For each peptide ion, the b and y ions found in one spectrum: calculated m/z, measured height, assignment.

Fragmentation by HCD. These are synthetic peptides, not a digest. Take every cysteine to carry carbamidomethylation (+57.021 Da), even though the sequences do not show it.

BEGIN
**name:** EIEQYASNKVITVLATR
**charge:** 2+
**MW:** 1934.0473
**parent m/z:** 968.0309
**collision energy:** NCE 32
1201.726;999(y11) 1272.763;999(y12) 773.488;866(y7) 846.968;666(y15++) 872.556;666(y8)
660.404;533(y6) 1114.694;466(y10) 1435.827;466(y13) 460.288;400(y4) 347.204;333(y3)
718.417;333(y13++) 782.446;333(y14++) 1000.651;333(y9) 175.119;266(y1) 243.134;266(b2)
372.177;200(b3) 500.235;200(b4) 663.298;200(b5) 559.356;133(y5) 734.336;133(b6)
1162.574;133(b10) 636.885;67(y12++)
END

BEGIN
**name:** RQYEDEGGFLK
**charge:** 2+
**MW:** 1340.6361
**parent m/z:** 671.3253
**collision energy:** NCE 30
1082.454;999(b9) 935.385;669(b8) 1195.538;559(b10) 147.113;519(y1) 692.300;490(b5)
260.197;370(y2) 650.351;300(y6) 521.308;170(y5) 821.342;170(b6) 468.196;110(b8++)
577.273;90(b4) 878.364;80(b7) 407.265;70(y3) 439.686;50(b7++) 464.287;50(y4)
765.378;50(y7) 541.731;40(b9++) 1057.484;40(y9) 285.167;20(b2) 411.175;20(b6++)
1185.542;20(y10)
END

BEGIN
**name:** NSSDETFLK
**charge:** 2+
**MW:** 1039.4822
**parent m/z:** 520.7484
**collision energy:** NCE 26
839.415;999(y7) 202.082;460(b2) 752.383;440(y6) 926.447;270(y8) 147.113;190(y1)
508.313;160(y4) 637.356;160(y5) 260.197;110(y2) 407.265;90(y3) 463.727;90(y8++)
420.211;30(y7++) 289.114;20(b3)
END

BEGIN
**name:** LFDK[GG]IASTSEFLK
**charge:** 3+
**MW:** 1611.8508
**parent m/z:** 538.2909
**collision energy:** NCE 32
811.420;999(y7) 882.457;779(y8) 623.340;490(y5) 724.388;430(y6) 261.160;310(b2)
618.325;300(b4) 407.265;220(y3) 731.409;220(b5) 995.541;220(y9) 147.113;140(y1)
260.197;140(y2) 619.343;140(y10++) 536.308;130(y4) 376.187;80(b3) 802.446;60(b6)
309.666;50(b4++) 312.174;50(y5++) 676.856;50(y11++) 750.391;50(y12++) 362.697;40(y6++)
366.208;30(b5++) 401.727;20(b6++) 889.478;20(b7) 204.136;10(y3++) 406.213;10(y7++)
END